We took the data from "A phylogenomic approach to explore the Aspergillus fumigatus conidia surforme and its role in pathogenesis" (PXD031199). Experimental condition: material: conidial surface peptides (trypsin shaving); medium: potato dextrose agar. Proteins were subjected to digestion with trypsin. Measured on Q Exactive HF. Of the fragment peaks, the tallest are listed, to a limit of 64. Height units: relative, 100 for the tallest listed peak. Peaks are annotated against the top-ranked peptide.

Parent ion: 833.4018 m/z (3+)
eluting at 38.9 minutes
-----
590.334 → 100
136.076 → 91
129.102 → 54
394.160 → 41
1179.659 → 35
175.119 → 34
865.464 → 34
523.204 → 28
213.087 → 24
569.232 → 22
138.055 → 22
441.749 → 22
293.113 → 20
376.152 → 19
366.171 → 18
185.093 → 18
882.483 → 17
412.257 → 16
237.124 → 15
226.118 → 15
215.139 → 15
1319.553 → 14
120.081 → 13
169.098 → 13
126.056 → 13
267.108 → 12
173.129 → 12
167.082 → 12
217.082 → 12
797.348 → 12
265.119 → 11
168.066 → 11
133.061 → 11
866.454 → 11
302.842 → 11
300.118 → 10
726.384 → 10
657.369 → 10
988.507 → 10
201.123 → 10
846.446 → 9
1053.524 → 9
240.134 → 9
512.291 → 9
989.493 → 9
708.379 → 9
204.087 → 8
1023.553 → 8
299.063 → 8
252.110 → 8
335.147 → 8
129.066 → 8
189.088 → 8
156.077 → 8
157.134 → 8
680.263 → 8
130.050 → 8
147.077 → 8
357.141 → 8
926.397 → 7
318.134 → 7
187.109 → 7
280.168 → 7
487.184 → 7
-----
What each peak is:
175.119 → y1+
657.369 → y5+
882.483 → y7+
441.749 → y7++
1179.659 → y10+
590.334 → y10++
988.507 → y17++
130.050 → b1+
394.160 → b3+
523.204 → b4+
1319.553 → b11+
512.291 → y4-NH3+
865.464 → y7-NH3+
213.087 → b2-H2O+
376.152 → b3-H2O+
366.171 → a3+
167.082 → int PS-H2O
173.129 → int SI-CO
185.093 → int PS
189.088 → int TD-CO
201.123 → int SI
217.082 → int TD
226.118 → int PQ
237.124 → int TY-CO
252.110 → int HN
265.119 → int TY
267.108 → int EH
293.113 → int YE
300.118 → int DPS
708.379 → int PQQPTR
136.076 → imm. Y
Proposed sequence: [+42.0106]-STYEVEHNTTDPSIPQQPTRR, probability 0.90
Molecular formula: C105H164N32O39
Theoretical neutral mass: 2497.1833 Da
Precursor error: +0.1 ppm
Explained intensity: 64%
Bond coverage: 7 of 20